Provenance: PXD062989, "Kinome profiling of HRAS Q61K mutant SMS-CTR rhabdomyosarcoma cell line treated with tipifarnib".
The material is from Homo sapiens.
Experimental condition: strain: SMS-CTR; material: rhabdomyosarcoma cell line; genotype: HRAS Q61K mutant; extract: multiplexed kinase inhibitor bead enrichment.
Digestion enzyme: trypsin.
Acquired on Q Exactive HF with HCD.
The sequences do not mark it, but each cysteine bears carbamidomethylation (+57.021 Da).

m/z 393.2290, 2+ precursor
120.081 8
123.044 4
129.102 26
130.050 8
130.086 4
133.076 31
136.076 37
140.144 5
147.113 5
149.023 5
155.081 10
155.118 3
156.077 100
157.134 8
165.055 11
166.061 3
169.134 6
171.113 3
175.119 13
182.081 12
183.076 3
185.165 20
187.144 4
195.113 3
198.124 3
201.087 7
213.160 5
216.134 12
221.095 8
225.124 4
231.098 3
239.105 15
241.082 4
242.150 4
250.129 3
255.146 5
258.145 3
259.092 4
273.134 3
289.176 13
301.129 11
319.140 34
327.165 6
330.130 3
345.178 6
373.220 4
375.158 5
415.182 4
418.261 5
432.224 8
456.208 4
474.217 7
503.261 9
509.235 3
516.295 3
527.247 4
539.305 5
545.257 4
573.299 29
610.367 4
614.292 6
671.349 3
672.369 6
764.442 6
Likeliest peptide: LVAETPR
Certainty: toss-up
Assignments:
| m/z | ion |
|---|---|
| 175.119 | y1 |
| 373.220 | y3 |
| 573.299 | y5 |
| 672.369 | y6 |
| 213.160 | b2 |
| 255.146 | y2-NH3 |
| 185.165 | a2 |